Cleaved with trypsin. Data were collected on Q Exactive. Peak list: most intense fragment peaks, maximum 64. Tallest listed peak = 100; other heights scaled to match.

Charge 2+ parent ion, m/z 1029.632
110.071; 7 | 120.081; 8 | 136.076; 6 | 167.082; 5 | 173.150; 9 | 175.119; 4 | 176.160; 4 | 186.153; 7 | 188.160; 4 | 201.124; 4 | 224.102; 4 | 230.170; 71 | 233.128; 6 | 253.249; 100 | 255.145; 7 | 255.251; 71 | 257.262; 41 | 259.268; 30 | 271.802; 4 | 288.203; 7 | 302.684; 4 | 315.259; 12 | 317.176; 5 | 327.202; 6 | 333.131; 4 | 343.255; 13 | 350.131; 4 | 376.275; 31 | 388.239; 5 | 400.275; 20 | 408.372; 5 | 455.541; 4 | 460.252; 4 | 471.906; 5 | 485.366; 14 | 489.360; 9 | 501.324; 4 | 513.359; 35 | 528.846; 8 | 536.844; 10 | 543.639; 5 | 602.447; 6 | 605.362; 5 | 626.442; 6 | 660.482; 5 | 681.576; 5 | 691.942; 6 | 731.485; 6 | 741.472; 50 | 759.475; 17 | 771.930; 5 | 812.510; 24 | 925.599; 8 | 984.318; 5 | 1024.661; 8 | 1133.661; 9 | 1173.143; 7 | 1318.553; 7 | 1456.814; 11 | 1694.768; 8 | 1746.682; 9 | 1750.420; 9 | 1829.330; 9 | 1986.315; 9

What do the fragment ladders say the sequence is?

The precursor m/z of 1029.632 at charge 2+ translates to a neutral mass of 2057.249 Da.

y ladder as read from the C-terminus, with water plus a proton (19.018) as the base:
y1 376.275: +357.257 = K(+229.16)
y2 489.360: +113.085 = L/I
y3 602.447: +113.087 = L/I
y4 731.485: +129.038 = E
y? 1133.661: +402.176 = residues not identified by this step
Step from the last y ion to MH+: 924.60 = residues not identified by this step

The b series is read from the N-terminus and starts from a proton (1.007):
b1 343.255: +342.248 = L/I with the terminal +229.16
b2 400.275: +57.020 = G
b3 513.359: +113.084 = L/I
b4 626.442: +113.083 = L/I
b5 741.472: +115.030 = D
b6 812.510: +71.038 = A
b7 925.599: +113.089 = L/I
b8 1024.661: +99.062 = V
b? 1456.814: +432.153 = residues not identified by this step
Last b ion to MH+ minus water: 583.43 = residues not identified by this step

From b 1024.661, y 731.485 and the neutral mass: 303.12 = tentatively M(+15.99) + R, order unknown

From these steps alone: (+229.16)-LGLLDALV[303.12]ELLK(+229.16). Each L may be isoleucine.

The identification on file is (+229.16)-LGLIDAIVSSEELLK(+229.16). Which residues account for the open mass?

- SSE: calculated 303.107, observed 303.12
Its calculated mass is 2057.239 Da, and the precursor gives 2057.249.

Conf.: high
Fragment assignments: 376.28 y1 +K(+229.16), 489.36 y2 +L, 602.45 y3 +L, 731.49 y4 +E, 1133.66 y8, 343.26 b1 +(+229.16)-L, 400.28 b2 +G, 513.36 b3 +L, 626.44 b4 +I, 741.47 b5 +D, 812.51 b6 +A, 925.60 b7 +I, 1024.66 b8 +V, 1456.81 b12, 315.26 a1, 485.37 a3, 230.17 cleaved tag